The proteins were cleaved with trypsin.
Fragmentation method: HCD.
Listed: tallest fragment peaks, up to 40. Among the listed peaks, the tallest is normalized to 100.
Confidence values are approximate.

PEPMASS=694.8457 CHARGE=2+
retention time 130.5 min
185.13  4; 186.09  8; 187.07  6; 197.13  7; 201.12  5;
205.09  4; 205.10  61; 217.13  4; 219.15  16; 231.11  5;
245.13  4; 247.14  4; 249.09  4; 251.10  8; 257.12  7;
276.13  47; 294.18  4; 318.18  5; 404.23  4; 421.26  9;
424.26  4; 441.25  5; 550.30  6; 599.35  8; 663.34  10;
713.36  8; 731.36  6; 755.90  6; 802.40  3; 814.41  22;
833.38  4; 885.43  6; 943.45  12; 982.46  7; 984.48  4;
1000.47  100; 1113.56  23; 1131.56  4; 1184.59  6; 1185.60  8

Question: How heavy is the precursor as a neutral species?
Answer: 1387.677 Da, found by subtracting 1.00728 from the m/z and multiplying the difference by 2.

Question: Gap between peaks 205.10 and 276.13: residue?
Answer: The residue mass of alanine (A) is 71.04, which matches the gap of 71.03.

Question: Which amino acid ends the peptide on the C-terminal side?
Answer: R, arginine.

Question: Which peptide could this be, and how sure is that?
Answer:
1. GFAIGETYEFVR | 99%

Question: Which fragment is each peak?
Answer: 1000.47 = y8, 205.10 = b2, 276.13 = b3, 1113.56 = y9, 814.41 = y6, 219.15 = int. FV-CO, 943.45 = y7, 421.26 = y3, 713.36 = y5, 1185.60 = y10 isotope, 982.46 = y8-H2O, 1184.59 = y10, 550.30 = y4, 187.07 = int. GE, 404.23 = y3-NH3, 185.13 = int. AI, 247.14 = int. FV

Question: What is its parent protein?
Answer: Phosphoenolpyruvate-protein phosphotransferase (ptsI, Q8KFW6), residues 41 to 52.

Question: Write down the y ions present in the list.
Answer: y3, y4, y5, y6, y7, y8, y9 and y10.